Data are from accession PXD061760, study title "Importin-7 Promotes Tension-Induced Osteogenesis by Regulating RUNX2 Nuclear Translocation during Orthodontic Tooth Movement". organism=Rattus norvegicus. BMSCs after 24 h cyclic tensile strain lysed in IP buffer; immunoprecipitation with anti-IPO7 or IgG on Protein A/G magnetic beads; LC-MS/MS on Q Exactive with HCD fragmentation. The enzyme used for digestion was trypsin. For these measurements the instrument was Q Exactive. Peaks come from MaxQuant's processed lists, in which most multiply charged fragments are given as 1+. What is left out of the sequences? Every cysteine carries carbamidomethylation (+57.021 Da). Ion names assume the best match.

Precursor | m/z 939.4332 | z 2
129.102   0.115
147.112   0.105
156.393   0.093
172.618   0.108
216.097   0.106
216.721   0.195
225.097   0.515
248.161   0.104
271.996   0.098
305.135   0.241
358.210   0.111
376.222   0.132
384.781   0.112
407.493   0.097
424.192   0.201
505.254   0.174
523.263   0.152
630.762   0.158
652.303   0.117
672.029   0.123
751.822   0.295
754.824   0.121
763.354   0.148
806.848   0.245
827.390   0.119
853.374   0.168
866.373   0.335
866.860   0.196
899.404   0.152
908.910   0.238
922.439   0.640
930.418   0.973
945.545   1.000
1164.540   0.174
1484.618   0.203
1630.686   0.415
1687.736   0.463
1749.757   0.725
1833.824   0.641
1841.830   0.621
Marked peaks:
147.112: y1
248.161: y2
376.222: y3
505.254: y4
763.354: y13^2
827.390: y14^2
225.097: b2
424.192: b4
523.263: b5
652.303: b6
630.762: b11^2
751.822: b13^2
1630.686: b14
866.373: b15^2
129.102: y1-H2O
358.210: y3-H2O
1484.618: b13-H2O
806.848: b14-H2O^2
930.418: prec-H2O^2
216.097: internal SQ
Proposed sequence: HSQAVEELAEQLEQTK + a calcium ion in place of two protons (+37.947 Da) (site open) (prob. 90%)
Source protein: Myosin-9 (Myh9, Q62812)
Position in protein: 1194-1209
Precursor neutral mass: 1876.852 Da